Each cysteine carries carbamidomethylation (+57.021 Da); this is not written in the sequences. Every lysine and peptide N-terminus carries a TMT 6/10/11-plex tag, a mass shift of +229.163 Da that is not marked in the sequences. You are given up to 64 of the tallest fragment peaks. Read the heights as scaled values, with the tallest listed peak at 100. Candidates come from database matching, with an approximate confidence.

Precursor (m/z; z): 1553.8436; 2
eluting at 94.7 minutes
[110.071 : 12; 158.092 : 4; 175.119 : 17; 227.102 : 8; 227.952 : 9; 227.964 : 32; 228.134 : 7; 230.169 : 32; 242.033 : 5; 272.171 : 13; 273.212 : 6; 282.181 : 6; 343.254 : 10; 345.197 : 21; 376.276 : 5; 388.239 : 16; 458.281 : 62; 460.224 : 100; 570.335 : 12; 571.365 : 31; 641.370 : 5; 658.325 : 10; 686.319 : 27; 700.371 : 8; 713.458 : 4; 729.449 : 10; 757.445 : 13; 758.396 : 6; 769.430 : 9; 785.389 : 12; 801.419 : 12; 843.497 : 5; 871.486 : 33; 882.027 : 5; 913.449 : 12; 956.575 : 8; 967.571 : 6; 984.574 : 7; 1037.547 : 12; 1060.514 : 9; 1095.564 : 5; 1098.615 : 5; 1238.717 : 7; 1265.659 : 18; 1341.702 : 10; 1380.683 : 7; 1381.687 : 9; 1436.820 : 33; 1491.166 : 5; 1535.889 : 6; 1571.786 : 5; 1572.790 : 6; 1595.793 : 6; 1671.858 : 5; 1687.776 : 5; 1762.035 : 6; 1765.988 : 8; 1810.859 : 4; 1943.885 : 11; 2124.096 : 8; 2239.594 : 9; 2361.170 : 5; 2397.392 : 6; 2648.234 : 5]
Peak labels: 175.119 -> y1, 570.335 -> y5, 641.370 -> y6, 769.430 -> y8, 967.571 -> y10, 1238.717 -> y13, 1436.820 -> y15, 1535.889 -> y16, 1765.988 -> y18, 343.254 -> b1, 458.281 -> b2, 571.365 -> b3, 757.445 -> b4, 871.486 -> b5, 984.574 -> b6, 1098.615 -> b7, 1341.702 -> b9, 1571.786 -> b11, 158.092 -> y1-NH3, 729.449 -> a4, 843.497 -> a5, 956.575 -> a6, 228.134 -> VAG internal, 282.181 -> PAL internal, 230.169 -> intact tag, 1572.790 -> b11 isotope
Match: LDLWNLNQDTEVPTASIVVAGAPALNR (confidence 99%)
PTMs: only the fixed ones
Mass error: +2.1 ppm
Share of listed intensity explained: 44%
Bond coverage: 16 of 26
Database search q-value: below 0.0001
Observed mass: 3105.673 Da
Order taken from the database: Q8-D9, T10-E11, P13-T14, A15-I17, A20-G21, P23-N26

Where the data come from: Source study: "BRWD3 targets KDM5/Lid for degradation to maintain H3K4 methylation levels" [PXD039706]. Sample organism: Drosophila melanogaster. Sample conditions: material: embryos; time: 18-24 h after egg laying; extract: anti-HA immunoprecipitation; mixed conditions: BRWD3-HA IP and Oregon-R control IP, 3 replicates each. Cleavage enzyme: trypsin. Recorded with HCD fragmentation (instrument: Orbitrap Fusion).